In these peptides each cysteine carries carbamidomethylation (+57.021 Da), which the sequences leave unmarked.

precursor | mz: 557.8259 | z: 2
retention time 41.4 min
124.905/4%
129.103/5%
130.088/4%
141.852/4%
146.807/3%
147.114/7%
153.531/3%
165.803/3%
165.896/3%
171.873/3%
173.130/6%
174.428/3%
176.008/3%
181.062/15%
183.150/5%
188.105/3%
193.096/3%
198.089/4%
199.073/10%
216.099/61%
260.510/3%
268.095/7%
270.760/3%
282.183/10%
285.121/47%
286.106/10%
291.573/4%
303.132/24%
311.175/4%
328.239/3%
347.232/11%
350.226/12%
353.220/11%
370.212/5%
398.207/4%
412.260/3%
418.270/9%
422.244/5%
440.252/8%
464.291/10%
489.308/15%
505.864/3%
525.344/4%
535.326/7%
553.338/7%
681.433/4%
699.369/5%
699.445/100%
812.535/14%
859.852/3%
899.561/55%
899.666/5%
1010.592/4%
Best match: SQSLPLAASLK - secure, 99%
PTMs: none; Chemical formula: C49H87N13O16; Monoisotopic mass: 1113.6394 Da; Error: -1.9 ppm; Explained intensity: 76%; Specificity: one end was not made by the enzyme
Labelled peaks:
129.10 y1-H2O
130.09 y1-NH3
147.11 y1
188.11 a2
198.09 b2-H2O
199.07 b2-NH3
216.10 b2
282.18 int. PLA
285.12 b3-H2O
286.11 b3-NH3
303.13 b3
347.23 y3
350.23 y7++
353.22 int. PLAA
398.21 b4-H2O
418.27 y4
440.25 int. PLAAS
489.31 y5
553.34 int. PLAASL
681.43 y7-H2O
699.45 y7
812.54 y8
899.56 y9
1010.59 y10-NH3

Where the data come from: The sample was digested using trypsin. Instrument = Orbitrap Exploris 480; fragmentation = HCD.